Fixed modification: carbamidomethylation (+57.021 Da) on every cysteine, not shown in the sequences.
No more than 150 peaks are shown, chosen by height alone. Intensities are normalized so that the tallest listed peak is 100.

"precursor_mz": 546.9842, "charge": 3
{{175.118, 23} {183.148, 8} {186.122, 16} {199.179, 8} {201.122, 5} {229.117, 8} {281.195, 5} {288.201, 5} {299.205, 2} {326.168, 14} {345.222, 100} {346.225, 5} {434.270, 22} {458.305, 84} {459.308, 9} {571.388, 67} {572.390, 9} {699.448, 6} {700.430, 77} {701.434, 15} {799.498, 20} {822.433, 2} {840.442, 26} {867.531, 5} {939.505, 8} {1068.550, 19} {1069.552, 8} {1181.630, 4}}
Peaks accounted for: 345.222 = y3, 458.305 = y4, 700.430 = y6, 571.388 = y5, 840.442 = b8, 175.118 = y1, 799.498 = y7, 1068.550 = b10, 186.122 = b2, 701.434 = y6 M+1, 326.168 = internal PIN[Deamidated], 459.308 = y4 M+1, 572.390 = y5 M+1, 939.505 = b9, 229.117 = internal IN[Deamidated], 1069.552 = b10 M+1, 346.225 = y3 M+1, 201.122 = internal IN[Deamidated]-CO, 288.201 = y2, 281.195 = b3-H2O, 1181.630 = b11, 822.433 = b8-H2O, 299.205 = b3
Match: GKLPIN[Deamidated]SEVEILGIR
How sure: 65%
Other contenders: GKLPLN[Deamidated]SEVEILGIR (prob. 30%)

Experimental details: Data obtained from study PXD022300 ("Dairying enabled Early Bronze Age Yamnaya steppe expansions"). Sample conditions: organism: Homo sapiens; material: dental calculus (ancient). Enzymatic digestion was performed using trypsin. The mass spectrometer used for acquisition was Q Exactive HF.